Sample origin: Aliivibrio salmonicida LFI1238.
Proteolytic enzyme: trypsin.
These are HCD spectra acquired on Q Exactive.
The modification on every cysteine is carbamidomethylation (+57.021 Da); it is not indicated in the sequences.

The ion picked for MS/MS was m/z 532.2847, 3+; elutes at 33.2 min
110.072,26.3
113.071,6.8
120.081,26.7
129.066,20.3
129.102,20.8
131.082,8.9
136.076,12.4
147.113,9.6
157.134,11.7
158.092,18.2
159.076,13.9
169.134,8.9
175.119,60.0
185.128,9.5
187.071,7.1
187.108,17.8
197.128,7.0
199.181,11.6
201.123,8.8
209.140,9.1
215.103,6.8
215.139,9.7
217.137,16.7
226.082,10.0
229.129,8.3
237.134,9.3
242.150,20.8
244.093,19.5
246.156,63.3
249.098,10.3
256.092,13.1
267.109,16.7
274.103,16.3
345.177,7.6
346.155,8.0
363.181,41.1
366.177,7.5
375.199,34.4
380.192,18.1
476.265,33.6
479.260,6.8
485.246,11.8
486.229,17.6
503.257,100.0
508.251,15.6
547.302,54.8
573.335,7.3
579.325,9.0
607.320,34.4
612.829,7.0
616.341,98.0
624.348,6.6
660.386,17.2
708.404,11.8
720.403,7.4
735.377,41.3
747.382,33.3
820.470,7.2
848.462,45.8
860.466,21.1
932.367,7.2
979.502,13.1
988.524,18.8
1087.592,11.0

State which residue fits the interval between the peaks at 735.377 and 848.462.
Observed difference: 113.085. Matching residue: leucine or isoleucine (L/I). Residue mass: 113.084.

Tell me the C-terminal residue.
R, arginine.

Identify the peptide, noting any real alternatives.
GALEHVQLMIQEAR
Posterior probability: 0.99

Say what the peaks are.
* 110.072 = H immonium
* 129.066 = b2
* 157.134 = int. AL-CO
* 158.092 = y1-NH3
* 175.119 = y1
* 185.128 = int. AL
* 209.140 = int. HV-CO
* 229.129 = y2-NH3
* 237.134 = int. HV
* 242.150 = b3
* 246.156 = y2
* 249.098 = int. EH-H2O
* 267.109 = int. EH
* 366.177 = int. EHV
* 375.199 = y3
* 380.192 = int. LEH
* 479.260 = int. LEHV
* 485.246 = y4-H2O
* 486.229 = y4-NH3
* 503.257 = y4
* 508.251 = b5
* 579.325 = a6
* 607.320 = b6
* 612.829 = y10++
* 616.341 = y5
* 735.377 = b7
* 747.382 = y6
* 820.470 = a8
* 848.462 = b8
* 860.466 = y7
* 979.502 = b9
* 988.524 = y8
* 1087.592 = y9
Apparently also in the isolation window: ASDVDAENELALGMR/3 at m/z 530.92, with b2 159.076, b3 274.103, y3 363.181, y4 476.265, y5 547.302, y6 660.386